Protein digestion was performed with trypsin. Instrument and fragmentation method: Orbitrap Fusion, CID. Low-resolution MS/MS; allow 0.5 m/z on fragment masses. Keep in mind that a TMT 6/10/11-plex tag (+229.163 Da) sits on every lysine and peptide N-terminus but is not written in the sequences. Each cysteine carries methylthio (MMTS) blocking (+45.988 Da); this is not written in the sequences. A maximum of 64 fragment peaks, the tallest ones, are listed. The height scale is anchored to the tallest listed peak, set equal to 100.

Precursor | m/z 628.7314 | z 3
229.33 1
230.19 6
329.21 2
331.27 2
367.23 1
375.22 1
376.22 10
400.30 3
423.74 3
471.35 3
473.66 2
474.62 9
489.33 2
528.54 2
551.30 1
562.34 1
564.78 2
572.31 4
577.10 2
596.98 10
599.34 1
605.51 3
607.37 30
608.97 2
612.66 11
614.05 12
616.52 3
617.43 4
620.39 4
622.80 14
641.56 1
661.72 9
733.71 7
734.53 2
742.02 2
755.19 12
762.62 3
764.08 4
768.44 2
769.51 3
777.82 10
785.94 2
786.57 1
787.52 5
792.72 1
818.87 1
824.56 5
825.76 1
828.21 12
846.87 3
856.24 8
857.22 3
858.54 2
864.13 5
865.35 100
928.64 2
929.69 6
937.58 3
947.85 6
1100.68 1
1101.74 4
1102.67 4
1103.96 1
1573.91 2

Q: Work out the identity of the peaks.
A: [(622.80, "parent-H2O+++"), (755.19, "b10++"), (612.66, "y6++"), (376.22, "y1"), (777.82, "y10++"), (474.62, "y4++"), (733.71, "y2"), (947.85, "y4"), (824.56, "b6"), (937.58, "b7"), (400.30, "b2-H2O"), (846.87, "y3"), (734.53, "y2 13C"), (825.76, "b6 13C")]

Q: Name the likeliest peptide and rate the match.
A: TSGSVYITLKK, probability 99%

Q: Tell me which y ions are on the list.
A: y1, y2, y3, y4, y6 and y10.

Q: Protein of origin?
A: Signal recognition particle 14 kDa protein (SRP14, P37108), residues 22 to 32.